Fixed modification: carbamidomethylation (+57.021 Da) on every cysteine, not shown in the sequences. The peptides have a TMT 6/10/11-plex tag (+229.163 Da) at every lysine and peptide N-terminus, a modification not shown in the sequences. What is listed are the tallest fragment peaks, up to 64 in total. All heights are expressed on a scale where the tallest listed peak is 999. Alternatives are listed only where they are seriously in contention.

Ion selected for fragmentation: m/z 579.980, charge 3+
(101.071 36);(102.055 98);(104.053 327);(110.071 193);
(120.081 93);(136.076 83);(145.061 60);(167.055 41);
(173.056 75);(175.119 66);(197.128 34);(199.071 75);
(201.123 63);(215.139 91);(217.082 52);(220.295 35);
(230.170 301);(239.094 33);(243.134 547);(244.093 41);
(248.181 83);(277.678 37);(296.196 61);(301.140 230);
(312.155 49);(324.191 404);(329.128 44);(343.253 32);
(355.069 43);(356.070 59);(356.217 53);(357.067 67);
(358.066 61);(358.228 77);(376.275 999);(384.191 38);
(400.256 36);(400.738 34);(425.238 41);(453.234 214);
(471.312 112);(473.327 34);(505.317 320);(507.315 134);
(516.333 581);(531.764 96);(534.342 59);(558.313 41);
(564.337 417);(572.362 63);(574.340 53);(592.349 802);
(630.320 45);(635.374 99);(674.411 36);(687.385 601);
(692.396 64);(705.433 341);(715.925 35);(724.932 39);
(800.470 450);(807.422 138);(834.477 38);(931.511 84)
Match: QITDLMDGAGMK - 99%
PTMs: only the fixed ones; Explained intensity: 41%; Backbone bonds with an ion: 11 of 11; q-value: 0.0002; Stretches of unproven order: none
Labelled peaks: 376.275 -> y1, 507.315 -> y2, 564.337 -> y3, 635.374 -> y4, 692.396 -> y5, 807.422 -> y6, 358.228 -> b1, 471.312 -> b2, 572.362 -> b3, 687.385 -> b4, 800.470 -> b5, 931.511 -> b6, 244.093 -> int. DGA, 101.071 -> immonium Q, 104.053 -> immonium M, 230.170 -> whole tag

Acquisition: The analysed material came from Oceanidesulfovibrio marinus. The sample: run type: fraction series; strain: CS1; material: cells. Protease used: trypsin. Spectra were recorded on Q Exactive Plus using HCD fragmentation.